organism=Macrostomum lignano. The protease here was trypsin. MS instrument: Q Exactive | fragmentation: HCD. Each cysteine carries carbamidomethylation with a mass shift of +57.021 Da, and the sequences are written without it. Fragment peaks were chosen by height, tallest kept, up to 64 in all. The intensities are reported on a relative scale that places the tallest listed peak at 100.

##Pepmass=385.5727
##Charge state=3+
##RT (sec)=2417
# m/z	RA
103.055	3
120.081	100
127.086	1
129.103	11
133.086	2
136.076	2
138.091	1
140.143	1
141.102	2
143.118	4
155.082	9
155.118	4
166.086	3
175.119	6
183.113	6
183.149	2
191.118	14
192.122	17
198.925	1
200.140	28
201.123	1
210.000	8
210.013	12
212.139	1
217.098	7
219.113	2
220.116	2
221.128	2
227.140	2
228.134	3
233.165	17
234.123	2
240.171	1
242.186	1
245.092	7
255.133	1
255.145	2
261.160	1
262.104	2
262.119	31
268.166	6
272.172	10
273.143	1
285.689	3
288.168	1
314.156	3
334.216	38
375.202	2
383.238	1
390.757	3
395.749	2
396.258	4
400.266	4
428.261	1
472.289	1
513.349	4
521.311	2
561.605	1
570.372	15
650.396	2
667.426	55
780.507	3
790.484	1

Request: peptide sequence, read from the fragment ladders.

The neutral mass calculated from the precursor m/z 385.5727 and charge 3+ is 1153.696 Da.

Stepping through the y ions from the C-terminus, beginning from water plus a proton (19.018):
y1 175.119: +156.101 = R
y2 272.172: +97.053 = P
y3 400.266: +128.094 = K
y4 513.349: +113.083 = L/I
y5 570.372: +57.023 = G
y6 667.426: +97.054 = P
y7 780.507: +113.081 = L/I
Beyond the last y ion, up to the whole peptide (MH+): 374.20 = a gap of unknown composition

Stepping through the b ions from the N-terminus, beginning from a proton (1.007):
b2 261.160: +260.153 = a gap (could be F + L/I, in either order)
b3 375.202: +114.042 = N

Partial sequence: [260.153 Da]NLPGLKPR. L is written for L/I.

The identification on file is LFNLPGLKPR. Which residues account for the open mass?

LF weighs 260.152, for the gap of 260.153.
Calculated mass 1153.697 Da; observed 1153.696 Da.

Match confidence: confident
Identified fragments: y1 (175.119) | y2 (272.172) | y3 (400.266) | y4 (513.349) | y5 (570.372) | y5^2 (285.689) | y6 (667.426) | y6^2 (334.216) | y7 (780.507) | y7^2 (390.757) | y9^2 (521.311) | b2 (261.160) | b3 (375.202) | y2-NH3 (255.145) | y3-NH3 (383.238) | y3-NH3^2 (192.122) | y6-NH3 (650.396) | a2 (233.165) | internal PG-CO (127.086) | internal PG (155.082) | internal NL-CO (200.140) | internal NL (228.134) | internal FN-CO (234.123) | internal LK (242.186) | internal FN (262.119) | internal LPG (268.166) | internal PGLK (396.258) | imm(F) (120.081)